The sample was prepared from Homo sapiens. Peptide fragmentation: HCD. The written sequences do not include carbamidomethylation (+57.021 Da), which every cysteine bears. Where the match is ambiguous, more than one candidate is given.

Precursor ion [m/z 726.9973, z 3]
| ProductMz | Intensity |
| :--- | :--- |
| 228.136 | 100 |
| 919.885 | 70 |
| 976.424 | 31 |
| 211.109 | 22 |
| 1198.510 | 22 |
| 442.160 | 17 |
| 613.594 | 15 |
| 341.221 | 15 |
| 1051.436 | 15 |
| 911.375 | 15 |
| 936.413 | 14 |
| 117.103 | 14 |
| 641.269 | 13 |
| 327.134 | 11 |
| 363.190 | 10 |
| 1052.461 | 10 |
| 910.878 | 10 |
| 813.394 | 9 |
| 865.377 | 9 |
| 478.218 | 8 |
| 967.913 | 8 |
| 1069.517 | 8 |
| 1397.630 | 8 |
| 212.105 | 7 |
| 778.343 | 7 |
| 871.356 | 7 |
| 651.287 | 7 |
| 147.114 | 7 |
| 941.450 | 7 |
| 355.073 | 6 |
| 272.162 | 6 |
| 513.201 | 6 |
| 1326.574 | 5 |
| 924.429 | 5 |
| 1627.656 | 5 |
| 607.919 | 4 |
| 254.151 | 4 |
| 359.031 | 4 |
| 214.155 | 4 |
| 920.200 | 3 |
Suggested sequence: VQLPNDDAQFDASHYDSEK
Estimated confidence: very strong, 99%
Modified residues: none
Elemental formula: C93H135N25O36
Theoretical neutral mass: 2177.9502 Da
Mass error: +9.1 ppm
Intensity explained: 81%
Cleavages seen: 13 of 18
Protein: Histone-binding protein RBBP4 (RBBP4, Q09028)
Position in protein: 84-102
Protein's organism: Homo sapiens
Measured neutral mass: 2177.970 Da
Explained peaks:
228.136	b2
919.885	y16^2
976.424	y17^2
211.109	b2-17
1198.510	y10
442.160	internal PNDD
613.594	y16^3
341.221	b3
1051.436	y9
911.375	y16-17^2
936.413	y8
327.134	internal PND
363.190	y3
910.878	y16-18^2
865.377	y7
478.218	y4
967.913	y17-17^2
212.105	internal PN
778.343	y6
871.356	y15^2
651.287	y17^3
147.114	y1
513.201	internal PNDDA
1326.574	y11
1627.656	y14